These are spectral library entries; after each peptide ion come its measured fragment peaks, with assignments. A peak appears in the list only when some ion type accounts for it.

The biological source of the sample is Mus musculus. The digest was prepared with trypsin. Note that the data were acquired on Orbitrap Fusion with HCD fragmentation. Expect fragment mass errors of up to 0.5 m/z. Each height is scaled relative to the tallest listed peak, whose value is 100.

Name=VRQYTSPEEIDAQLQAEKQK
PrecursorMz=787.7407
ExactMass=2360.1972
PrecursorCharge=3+
No. | m/z (Th) | rel_int | Annotation
--- | --- | --- | ---
1 | 147.17 | 24.9 | y1
2 | 258.17 | 22.6 | y2-NH3
3 | 356.17 | 27.5 | a3
4 | 403.36 | 32.1 | y3
5 | 522.52 | 48.1 | y9++
6 | 545.99 | 61.8 | b9++
7 | 579.71 | 20.6 | y10++
8 | 603.41 | 45.8 | y5
9 | 636.62 | 29.4 | y11++
10 | 648.43 | 32.2 | b5
11 | 695.59 | 24.7 | b12++
12 | 731.47 | 60.7 | y6
13 | 735.49 | 97.9 | b6
14 | 781.91 | 60.9 | p-H2O+++
15 | 814.11 | 25.9 | y14++
16 | 844.60 | 59.9 | y7
17 | 845.57 | 30.0 | y7 13C
18 | 961.53 | 57.2 | b8
19 | 962.53 | 28.3 | b8 13C
20 | 972.64 | 36.7 | y8
21 | 1043.61 | 41.6 | y9
22 | 1044.68 | 25.4 | y9 13C
23 | 1090.58 | 100.0 | b9
24 | 1091.60 | 59.0 | b9 13C
25 | 1108.40 | 29.9 | b19++
26 | 1158.65 | 64.1 | y10
27 | 1159.66 | 41.8 | y10 13C
28 | 1203.68 | 27.3 | b10
29 | 1318.67 | 30.4 | b11
30 | 1319.67 | 19.6 | b11 13C
END
Chance of being right: 0.99